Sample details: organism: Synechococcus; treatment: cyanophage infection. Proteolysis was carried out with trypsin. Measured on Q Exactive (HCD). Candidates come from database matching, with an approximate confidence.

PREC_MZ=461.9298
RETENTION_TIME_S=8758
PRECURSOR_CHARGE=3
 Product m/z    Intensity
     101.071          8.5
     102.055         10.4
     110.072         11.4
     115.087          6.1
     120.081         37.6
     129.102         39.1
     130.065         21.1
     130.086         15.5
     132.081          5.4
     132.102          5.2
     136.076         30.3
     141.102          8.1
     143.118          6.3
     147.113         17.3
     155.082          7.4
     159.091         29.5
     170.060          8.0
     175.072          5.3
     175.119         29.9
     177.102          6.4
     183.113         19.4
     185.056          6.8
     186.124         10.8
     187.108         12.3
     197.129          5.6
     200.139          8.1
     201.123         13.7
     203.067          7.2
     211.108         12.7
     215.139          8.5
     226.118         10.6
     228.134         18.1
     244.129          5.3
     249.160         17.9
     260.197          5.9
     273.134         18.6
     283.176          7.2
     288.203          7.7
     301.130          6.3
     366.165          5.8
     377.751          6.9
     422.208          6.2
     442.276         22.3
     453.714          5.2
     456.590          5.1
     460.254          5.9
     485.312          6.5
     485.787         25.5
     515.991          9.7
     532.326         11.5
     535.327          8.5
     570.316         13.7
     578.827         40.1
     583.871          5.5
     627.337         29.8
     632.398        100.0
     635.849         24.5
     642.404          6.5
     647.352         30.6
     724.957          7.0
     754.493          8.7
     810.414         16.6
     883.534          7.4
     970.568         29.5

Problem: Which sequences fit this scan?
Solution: LNWSELRPQLK, secure

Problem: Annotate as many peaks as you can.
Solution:
imm. Q	101.071
imm. E	102.055
y1-18	129.102
y1-17	130.086
y1	147.113
imm. W	159.091
a2	200.139
b2-17	211.108
b2	228.134
y2	260.197
y6(2+)	377.751
y7(2+)	442.276
y4	485.312
y8(2+)	485.787
y9-17(2+)	570.316
y9(2+)	578.827
y10-17(2+)	627.337
y10(2+)	635.849
y6	754.493
y7	883.534
y8	970.568